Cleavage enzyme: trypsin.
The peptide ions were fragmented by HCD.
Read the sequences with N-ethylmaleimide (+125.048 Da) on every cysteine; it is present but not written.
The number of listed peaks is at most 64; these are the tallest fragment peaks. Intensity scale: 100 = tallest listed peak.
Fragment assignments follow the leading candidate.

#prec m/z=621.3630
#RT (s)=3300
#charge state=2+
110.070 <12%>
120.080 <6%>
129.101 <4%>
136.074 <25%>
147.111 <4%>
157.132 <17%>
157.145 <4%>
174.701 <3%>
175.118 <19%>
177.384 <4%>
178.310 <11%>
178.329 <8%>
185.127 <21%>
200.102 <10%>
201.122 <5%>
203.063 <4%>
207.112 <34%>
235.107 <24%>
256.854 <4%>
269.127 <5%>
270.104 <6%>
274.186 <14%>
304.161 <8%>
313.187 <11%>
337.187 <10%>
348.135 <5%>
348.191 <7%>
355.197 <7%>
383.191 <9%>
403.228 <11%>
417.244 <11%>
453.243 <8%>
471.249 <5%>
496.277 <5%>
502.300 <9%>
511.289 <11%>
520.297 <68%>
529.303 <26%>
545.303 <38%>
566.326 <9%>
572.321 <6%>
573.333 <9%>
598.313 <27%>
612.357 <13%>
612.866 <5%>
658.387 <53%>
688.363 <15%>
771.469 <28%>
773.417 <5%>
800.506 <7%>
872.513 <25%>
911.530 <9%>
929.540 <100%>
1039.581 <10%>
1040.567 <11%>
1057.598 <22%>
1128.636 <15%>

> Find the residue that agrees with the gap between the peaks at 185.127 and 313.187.
The match is glutamine (Q): gap 128.060, residue mass 128.059.

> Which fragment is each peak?
157.132 [a2], 175.118 [y1], 185.127 [b2], 200.102 [int. AQ], 304.161 [y2], 313.187 [b3], 417.244 [y3], 453.243 [b5-H2O], 520.297 [y9-H2O++], 529.303 [y9++], 545.303 [y4], 566.326 [b6-H2O], 612.357 [parent-H2O++], 658.387 [y5], 771.469 [y6], 872.513 [y7], 911.530 [y8-H2O], 929.540 [y8], 1039.581 [y9-H2O], 1040.567 [y9-NH3], 1057.598 [y9], 1128.636 [y10]

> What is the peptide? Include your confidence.
LAQGTIIQLER
Estimated probability: 99%